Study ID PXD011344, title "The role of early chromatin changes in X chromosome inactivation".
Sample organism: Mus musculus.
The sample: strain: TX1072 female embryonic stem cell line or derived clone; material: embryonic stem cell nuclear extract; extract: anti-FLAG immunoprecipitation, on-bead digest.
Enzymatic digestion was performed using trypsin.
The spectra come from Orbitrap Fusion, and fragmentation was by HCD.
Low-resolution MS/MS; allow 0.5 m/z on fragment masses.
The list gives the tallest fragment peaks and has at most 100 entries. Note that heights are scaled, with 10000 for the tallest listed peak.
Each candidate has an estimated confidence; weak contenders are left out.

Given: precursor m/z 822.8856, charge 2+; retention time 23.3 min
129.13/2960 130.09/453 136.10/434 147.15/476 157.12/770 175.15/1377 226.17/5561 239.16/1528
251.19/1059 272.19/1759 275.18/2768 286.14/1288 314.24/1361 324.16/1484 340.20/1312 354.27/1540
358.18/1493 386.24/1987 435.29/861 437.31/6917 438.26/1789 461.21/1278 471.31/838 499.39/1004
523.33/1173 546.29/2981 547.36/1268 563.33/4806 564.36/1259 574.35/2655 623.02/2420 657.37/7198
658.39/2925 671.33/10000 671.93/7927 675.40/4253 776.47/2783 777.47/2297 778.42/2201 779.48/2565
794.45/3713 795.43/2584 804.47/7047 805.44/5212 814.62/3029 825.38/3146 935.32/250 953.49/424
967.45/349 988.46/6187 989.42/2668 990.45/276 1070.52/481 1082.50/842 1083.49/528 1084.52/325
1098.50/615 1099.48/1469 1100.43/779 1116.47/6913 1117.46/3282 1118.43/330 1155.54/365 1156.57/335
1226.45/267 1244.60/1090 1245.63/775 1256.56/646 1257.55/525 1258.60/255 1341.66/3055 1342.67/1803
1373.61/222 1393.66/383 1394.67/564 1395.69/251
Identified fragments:
- 272.19: y2
- 435.29: y3
- 563.33: y4
- 825.38: y6
- 988.46: y7
- 1116.47: y8
- 1244.60: y9
- 623.02: y9^2
- 1341.66: y10
- 671.33: y10^2
- 779.48: y12^2
- 657.37: b6
- 967.45: b8
- 1082.50: b9
- 1373.61: b11
- 546.29: y4-NH3
- 1098.50: y8-H2O
- 1099.48: y8-NH3
- 1226.45: y9-H2O
- 286.14: b3-H2O
- 147.15: a2
- 175.15: y1 or b2
- 136.10: Imm-Y
- 547.36: y4-NH3+i
- 564.36: y4+i
- 658.39: b6+i
- 989.42: y7+i
- 1083.49: b9+i
- 1100.43: y8-NH3+i
- 1117.46: y8+i
- 1245.63: y9+i
- 1342.67: y10+i
Plausible peptides: {"SSEPKQYFDQYPR": 0.99}
Modified residues: none; Formula: C74H105N19O24; Calculated mass: 1643.7580 Da; Mass error: -0.8 ppm; Explained intensity: 47%; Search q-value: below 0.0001; Protein match: Tight junction protein 1 (Tjp1, P39447); Position in protein: 1184-1196; Neutral mass: 1643.757 Da